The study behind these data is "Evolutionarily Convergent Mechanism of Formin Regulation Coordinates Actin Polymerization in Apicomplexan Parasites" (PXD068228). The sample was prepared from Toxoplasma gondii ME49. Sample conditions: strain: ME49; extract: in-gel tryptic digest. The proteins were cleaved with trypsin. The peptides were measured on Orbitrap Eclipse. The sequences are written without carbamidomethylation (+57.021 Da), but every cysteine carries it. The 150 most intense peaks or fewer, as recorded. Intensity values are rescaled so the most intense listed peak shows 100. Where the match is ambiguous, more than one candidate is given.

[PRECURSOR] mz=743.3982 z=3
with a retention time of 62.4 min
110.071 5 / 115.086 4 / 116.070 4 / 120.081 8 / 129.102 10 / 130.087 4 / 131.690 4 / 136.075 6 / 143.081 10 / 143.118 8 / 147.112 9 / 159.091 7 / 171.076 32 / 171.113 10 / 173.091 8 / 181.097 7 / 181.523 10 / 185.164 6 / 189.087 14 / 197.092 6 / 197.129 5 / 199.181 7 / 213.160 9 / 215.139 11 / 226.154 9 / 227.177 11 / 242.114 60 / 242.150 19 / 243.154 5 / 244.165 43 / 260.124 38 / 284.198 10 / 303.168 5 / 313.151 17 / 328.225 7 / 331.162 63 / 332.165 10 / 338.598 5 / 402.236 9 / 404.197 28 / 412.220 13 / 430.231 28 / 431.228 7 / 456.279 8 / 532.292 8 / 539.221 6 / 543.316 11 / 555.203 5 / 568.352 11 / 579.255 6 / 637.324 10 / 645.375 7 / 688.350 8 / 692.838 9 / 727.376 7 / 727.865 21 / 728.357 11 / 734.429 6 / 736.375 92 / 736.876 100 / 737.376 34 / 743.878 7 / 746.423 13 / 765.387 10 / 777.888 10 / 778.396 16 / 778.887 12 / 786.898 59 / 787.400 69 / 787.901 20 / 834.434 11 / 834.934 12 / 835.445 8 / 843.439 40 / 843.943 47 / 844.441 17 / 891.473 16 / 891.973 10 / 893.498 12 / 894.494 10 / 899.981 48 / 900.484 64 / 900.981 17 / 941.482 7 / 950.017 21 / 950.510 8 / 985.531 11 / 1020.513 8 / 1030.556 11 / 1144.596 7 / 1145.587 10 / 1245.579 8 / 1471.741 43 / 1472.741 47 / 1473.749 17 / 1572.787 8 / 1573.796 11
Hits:
- STAAVILTPTENHFTLKCPK (confidence 99%)
Elemental formula: C99H162N26O30S
Calculated monoisotopic mass: 2227.1671 Da
Matched intensity: 86%
Bonds covered: 17 of 19
Measured neutral mass: 2227.173 Da
Fragment ions:
- 110.071: imm(H)
- 115.086: internal-AA-CO
- 120.081: imm(F)
- 129.102: y1-H2O
- 130.087: y1-NH3
- 143.081: internal-AA
- 143.118: internal-AV-CO
- 147.112: y1
- 171.076: b2-H2O
- 171.113: internal-AV
- 173.091: internal-TA
- 185.164: internal-VI-CO
- 189.087: b2
- 197.129: internal-LT-H2O
- 199.181: internal-IL-CO
- 213.160: internal-VI
- 215.139: internal-LT
- 226.154: y2-H2O
- 227.177: internal-IL
- 242.114: b3-H2O
- 242.150: internal-AAV
- 243.154: internal-AAV iso1
- 244.165: y2
- 260.124: b3
- 284.198: internal-AVI
- 303.168: a4
- 313.151: b4-H2O
- 328.225: internal-ILT
- 331.162: b4
- 332.165: b4 iso1
- 402.236: a5
- 404.197: y3
- 412.220: b5-H2O
- 430.231: b5
- 532.292: y4
- 543.316: b6
- 579.255: internal-PTENH
- 637.324: y10++
- 645.375: y5
- 727.376: y12-H2O++
- 727.865: y12-NH3++
- 736.375: y12++
- 736.876: y12++ iso1
- 737.376: y12++ iso2
- 746.423: y6
- 777.888: y13-H2O++
- 778.396: y13-H2O++ iso1
- 786.898: y13++
- 787.400: y13++ iso1
- 787.901: y13++ iso2
- 834.434: y14-H2O++
- 834.934: y14-NH3++
- 843.439: y14++
- 843.943: y14++ iso1
- 844.441: y14++ iso2
- 891.473: y15-NH3++
- 891.973: y15-NH3++ iso1
- 893.498: y7
- 894.494: y7 iso1
- 899.981: y15++
- 900.484: y15++ iso1
- 900.981: y15++ iso2
- 1030.556: y8
- 1144.596: y9
- 1471.741: y12
- 1472.741: y12 iso1
- 1473.749: y12 iso2
- 1572.787: y13
- 1573.796: y13 iso1